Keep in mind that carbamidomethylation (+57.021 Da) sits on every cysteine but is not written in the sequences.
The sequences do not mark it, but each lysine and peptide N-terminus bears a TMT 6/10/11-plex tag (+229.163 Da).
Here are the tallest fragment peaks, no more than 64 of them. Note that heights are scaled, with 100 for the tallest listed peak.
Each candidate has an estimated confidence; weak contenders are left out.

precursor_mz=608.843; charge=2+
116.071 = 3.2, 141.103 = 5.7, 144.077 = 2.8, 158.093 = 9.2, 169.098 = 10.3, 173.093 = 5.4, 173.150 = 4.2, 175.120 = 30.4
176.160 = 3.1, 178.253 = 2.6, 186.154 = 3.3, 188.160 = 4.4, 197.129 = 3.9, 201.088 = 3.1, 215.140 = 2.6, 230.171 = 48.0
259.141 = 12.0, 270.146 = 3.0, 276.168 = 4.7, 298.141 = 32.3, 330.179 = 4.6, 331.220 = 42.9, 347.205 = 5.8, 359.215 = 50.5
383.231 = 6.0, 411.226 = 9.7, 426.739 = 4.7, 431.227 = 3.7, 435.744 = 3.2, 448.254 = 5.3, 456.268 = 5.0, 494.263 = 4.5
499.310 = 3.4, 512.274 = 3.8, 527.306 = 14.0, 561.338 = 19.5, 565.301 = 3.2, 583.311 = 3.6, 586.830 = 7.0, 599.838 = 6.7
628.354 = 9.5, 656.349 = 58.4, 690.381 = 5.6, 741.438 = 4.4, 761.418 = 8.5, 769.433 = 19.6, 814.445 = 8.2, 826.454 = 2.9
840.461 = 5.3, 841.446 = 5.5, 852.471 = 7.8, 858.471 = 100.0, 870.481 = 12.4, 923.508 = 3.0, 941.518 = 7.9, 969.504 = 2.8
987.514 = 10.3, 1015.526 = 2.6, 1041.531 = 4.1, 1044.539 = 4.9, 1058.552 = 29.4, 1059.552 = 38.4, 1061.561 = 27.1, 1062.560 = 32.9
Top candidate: EPAEITATR
P(correct): 99%
Modifications: only the fixed ones | Bonds covered: 8 of 8 | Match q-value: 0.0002 | Protein: DUF3786 domain-containing protein (Dhaf_1269, B8G1B1) | Species: Desulfitobacterium hafniense | Precursor neutral mass: 1215.671 Da | Order not shown by the fragments: none
Peak annotations:
ion	m/z
int. PA-CO	141.103
y(1)-NH3	158.093
int. PA	169.098
int. TA	173.093
y(1)	175.120
int. IT-H2O	197.129
int. AE	201.088
int. IT	215.140
intact tag	230.171
y(2)-NH3	259.141
y(2)	276.168
int. PAE	298.141
y(3)-NH3	330.179
a(1)	331.220
y(3)	347.205
b(1)	359.215
int. PAEI	411.226
y(4)-NH3	431.227
y(4)	448.254
b(2)	456.268
a(3)	499.310
int. PAEIT	512.274
b(3)	527.306
y(5)	561.338
int. PAEITA	583.311
prec-H2O^2	599.838
a(4)	628.354
b(4)	656.349
y(6)	690.381
a(5)	741.438
y(7)	761.418
b(5)	769.433
y(8)-H2O	840.461
y(8)-NH3	841.446
b(6)-H2O	852.471
y(8)	858.471
b(6)	870.481
b(7)-H2O	923.508
b(7)	941.518

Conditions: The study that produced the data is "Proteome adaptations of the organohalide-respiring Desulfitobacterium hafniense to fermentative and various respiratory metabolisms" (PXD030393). The sample material stems from Desulfitobacterium hafniense DCB-2. Recorded for this sample: strain: DCB-2; material: cells; extract: OFF-Gel peptide fraction; fraction: 02. Proteins were cut into peptides with trypsin. The instrument was Orbitrap Fusion Lumos, and the fragmentation method was HCD.